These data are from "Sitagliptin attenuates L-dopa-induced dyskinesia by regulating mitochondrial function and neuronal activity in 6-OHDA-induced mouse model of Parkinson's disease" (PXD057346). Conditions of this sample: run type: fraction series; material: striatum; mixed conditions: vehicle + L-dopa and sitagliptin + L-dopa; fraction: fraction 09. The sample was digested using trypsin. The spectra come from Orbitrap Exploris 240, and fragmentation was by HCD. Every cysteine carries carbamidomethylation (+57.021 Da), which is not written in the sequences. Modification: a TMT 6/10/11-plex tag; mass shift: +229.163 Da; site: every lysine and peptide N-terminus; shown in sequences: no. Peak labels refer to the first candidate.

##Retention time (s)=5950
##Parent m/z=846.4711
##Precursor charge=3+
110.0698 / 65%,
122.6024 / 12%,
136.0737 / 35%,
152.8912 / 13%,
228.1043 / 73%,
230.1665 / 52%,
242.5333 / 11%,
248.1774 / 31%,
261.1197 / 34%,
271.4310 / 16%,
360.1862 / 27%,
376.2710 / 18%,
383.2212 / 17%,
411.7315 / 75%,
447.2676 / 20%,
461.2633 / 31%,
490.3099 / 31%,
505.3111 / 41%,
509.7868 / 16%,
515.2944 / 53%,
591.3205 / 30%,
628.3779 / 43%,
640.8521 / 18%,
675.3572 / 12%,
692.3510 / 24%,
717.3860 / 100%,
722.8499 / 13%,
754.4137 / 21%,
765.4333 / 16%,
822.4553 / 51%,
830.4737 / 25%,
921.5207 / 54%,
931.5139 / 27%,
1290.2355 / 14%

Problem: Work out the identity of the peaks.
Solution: 376.2710 y1 +K | 505.3111 y2 +E | 717.3860 y4 +PD | 830.4737 y5 +L | 931.5139 y6 +T | 515.2944 b3 +GID | 628.3779 b4 +I | 765.4333 b5 +H | 383.2212 b5²⁺ | 822.4553 b6 +G | 411.7315 b6²⁺ | 921.5207 b7 +V | 461.2633 b7²⁺ | 509.7868 b8²⁺ +P | 591.3205 b9²⁺ +Y | 640.8521 b10²⁺ +V | 754.4137 b12²⁺ +IN | 261.1197 PY internal | 360.1862 VPY internal | 110.0698 imm. H | 136.0737 imm. Y | 230.1665 tag ion

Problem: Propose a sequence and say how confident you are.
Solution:
  GIDIHGVPYVINVTLPDEK [99%]

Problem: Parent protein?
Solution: ATP-dependent RNA helicase DDX1 (Ddx1, Q91VR5), residues 578 to 596.